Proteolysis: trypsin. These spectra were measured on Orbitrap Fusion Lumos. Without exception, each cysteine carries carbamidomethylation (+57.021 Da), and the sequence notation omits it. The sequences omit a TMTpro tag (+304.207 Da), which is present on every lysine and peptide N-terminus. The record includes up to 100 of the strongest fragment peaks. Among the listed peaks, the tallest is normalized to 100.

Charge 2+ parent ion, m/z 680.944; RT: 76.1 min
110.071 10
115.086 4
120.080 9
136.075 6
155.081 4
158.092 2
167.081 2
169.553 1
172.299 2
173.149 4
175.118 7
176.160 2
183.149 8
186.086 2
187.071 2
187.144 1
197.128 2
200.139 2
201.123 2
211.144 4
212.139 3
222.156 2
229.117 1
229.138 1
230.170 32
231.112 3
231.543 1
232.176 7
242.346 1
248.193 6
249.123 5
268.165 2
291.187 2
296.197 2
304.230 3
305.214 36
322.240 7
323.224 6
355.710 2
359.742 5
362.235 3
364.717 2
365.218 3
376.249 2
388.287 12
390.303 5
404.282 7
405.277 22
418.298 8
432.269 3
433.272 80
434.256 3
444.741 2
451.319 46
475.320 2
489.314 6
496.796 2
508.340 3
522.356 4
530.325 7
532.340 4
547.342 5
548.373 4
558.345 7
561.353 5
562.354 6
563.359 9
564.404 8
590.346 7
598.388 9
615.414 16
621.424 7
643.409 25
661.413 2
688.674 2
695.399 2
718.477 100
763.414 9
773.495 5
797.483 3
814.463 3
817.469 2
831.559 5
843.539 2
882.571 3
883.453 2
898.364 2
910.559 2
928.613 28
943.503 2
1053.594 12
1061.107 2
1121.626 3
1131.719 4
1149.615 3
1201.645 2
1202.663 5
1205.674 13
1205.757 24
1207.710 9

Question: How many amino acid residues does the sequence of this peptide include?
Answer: It has 7 residues.

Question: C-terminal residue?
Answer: Residue: lysine (K).

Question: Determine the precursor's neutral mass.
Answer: It comes to 1359.873 Da, via (m/z − 1.00728) × 2.

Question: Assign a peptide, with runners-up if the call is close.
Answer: QPLPGLK
Estimated probability: 99%

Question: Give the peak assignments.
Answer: 718.48 y4+ | 433.27 b1+ | 451.32 y1+ | 305.21 whole tag | 928.61 y6+ | 643.41 b3+ | 405.28 a1+ | 615.41 a3+ | 183.15 internal PL-CO | 564.40 y2+ | 621.42 y3+ | 530.33 b2+ | 831.56 y5+ | 359.74 y4++ | 211.14 internal PL | 155.08 internal PG | 882.57 a6+ | 365.22 internal PLPG | 797.48 b5+ | 268.17 internal LPG | 910.56 b6+

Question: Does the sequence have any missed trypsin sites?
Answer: Zero.

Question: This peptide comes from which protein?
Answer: Utrophin (Utrn, E9Q6R7), residues 832 to 838.

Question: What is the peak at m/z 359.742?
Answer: m/z 359.742: y4++, the last 4 residues (PGLK), charge 2+.

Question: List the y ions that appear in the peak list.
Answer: y1, y2, y3, y4, y5 and y6.